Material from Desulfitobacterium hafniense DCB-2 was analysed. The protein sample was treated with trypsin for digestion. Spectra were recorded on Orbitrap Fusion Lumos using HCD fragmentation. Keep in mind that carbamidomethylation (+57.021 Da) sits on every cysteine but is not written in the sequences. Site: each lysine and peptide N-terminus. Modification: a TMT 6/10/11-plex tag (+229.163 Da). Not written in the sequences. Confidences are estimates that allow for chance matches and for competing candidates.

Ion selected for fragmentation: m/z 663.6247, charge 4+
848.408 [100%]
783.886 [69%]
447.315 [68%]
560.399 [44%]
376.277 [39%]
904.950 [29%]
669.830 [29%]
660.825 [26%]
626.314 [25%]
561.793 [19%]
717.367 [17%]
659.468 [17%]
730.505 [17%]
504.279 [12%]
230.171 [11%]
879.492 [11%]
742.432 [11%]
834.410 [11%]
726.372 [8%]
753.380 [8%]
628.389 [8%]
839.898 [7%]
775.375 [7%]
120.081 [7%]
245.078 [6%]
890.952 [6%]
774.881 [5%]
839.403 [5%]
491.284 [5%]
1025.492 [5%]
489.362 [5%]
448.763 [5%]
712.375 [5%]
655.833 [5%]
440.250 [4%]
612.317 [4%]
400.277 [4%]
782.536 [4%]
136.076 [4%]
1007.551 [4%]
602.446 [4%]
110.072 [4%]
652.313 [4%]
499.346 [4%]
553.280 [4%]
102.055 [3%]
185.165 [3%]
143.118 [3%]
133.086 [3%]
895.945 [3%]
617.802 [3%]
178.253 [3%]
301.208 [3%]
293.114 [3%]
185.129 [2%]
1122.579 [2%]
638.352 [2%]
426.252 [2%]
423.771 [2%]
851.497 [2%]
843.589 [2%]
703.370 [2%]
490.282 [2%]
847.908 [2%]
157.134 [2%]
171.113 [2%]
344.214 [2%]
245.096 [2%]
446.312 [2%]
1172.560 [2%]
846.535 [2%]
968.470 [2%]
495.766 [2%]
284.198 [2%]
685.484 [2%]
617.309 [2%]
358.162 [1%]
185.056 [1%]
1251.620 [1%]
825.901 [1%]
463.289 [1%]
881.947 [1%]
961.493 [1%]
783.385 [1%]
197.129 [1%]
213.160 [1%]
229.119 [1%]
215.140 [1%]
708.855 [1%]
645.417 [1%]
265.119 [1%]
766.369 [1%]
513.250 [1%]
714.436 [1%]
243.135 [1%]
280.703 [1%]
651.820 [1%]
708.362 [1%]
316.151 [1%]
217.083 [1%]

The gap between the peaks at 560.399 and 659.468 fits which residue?
Gap: 99.069 | Match: valine (V) | Residue mass: 99.068

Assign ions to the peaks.
376.277 [y1 +K] | 447.315 [y2 +A] | 560.399 [y3 +L] | 280.703 [y3^2] | 659.468 [y4 +V] | 730.505 [y5 +A] | 843.589 [y6 +I] | 301.208 [b1 +A] | 400.277 [b2 +V] | 499.346 [b3 +V] | 628.389 [b4 +E] | 742.432 [b5 +N] | 879.492 [b6 +H] | 440.250 [b6^2] | 1007.551 [b7 +Q] | 504.279 [b7^2] | 1122.579 [b8 +D] | 561.793 [b8^2] | 1251.620 [b9 +E] | 626.314 [b9^2] | 669.830 [b10^2 +S] | 726.372 [b11^2 +I] | 783.886 [b12^2 +D] | 848.408 [b13^2 +E] | 904.950 [b14^2 +L] | 961.493 [b15^2 +I] | 495.766 [b7-17^2] | 553.280 [b8-17^2] | 617.309 [b9-18^2] | 617.802 [b9-17^2] | 660.825 [b10-18^2] | 717.367 [b11-18^2] | 774.881 [b12-18^2] | 775.375 [b12-17^2] | 839.403 [b13-18^2] | 839.898 [b13-17^2] | 895.945 [b14-18^2] | 714.436 [a5] | 851.497 [a6] | 143.118 [int AV-28] | 157.134 [int IA-28] | 171.113 [int AV] | 185.129 [int IA] | 185.165 [int VL-28] | 213.160 [int VL] | 215.140 [int EL-28] | 217.083 [int ES] | 229.119 [int VE] | 243.135 [int EL] | 245.078 [int DE] | 284.198 [int IAV] | 316.151 [int SID] | 358.162 [int IDE] | 102.055 [Imm-E] | 110.072 [Imm-H] | 230.171 [whole tag]

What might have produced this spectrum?
AVVENHQDESIDELIAVLAK [0.99]
Another precursor seems to contribute: NFFDSQGFYEIETPM[Oxidation]LIK (4+), giving 489.362 [y2] | 491.284 [b2] | 602.446 [y3] | 638.352 [b3] | 753.380 [b4] | 846.535 [y5] | 968.470 [b6] | 1025.492 [b7] | 1172.560 [b8]